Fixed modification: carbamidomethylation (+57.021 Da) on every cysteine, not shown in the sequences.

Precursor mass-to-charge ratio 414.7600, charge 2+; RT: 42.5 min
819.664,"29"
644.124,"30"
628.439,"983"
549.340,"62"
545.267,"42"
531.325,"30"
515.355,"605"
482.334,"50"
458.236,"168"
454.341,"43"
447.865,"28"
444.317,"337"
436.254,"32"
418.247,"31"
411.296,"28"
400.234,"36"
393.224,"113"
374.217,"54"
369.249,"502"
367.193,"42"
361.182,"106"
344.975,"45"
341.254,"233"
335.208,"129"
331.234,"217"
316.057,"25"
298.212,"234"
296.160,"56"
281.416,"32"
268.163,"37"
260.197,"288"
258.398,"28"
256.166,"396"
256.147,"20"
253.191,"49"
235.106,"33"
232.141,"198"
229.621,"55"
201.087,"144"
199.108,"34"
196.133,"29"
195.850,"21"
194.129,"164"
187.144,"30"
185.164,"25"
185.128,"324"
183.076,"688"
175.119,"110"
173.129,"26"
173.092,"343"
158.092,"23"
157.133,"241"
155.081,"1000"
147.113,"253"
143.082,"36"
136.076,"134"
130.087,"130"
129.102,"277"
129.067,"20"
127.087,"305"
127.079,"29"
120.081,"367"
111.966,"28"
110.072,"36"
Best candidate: (+42.01)-SALALAIK
Estimated probability: 90%
Modifications: acetylation on the N-terminus
Precursor mass error: -7.5 ppm
Matched intensity: 54%
From protein: Proteasome subunit alpha type-4 (PSMA4, P25789)
Organism: Homo sapiens
Precursor neutral mass: 827.505 Da
Assigned peaks:
y1	147.113
y2	260.197
y3	331.234
y4	444.317
y5	515.355
y6	628.439
b2	201.087
y1-H2O	129.102
y1-NH3	130.087
b2-H2O	183.076
b3-H2O	296.160
b4-H2O	367.193
a2	173.092
ALA internal	256.166
LAL internal	298.212
ALAL internal	369.249

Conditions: Taxonomy: Homo sapiens. Digestion protease: trypsin. The method of fragmentation was HCD.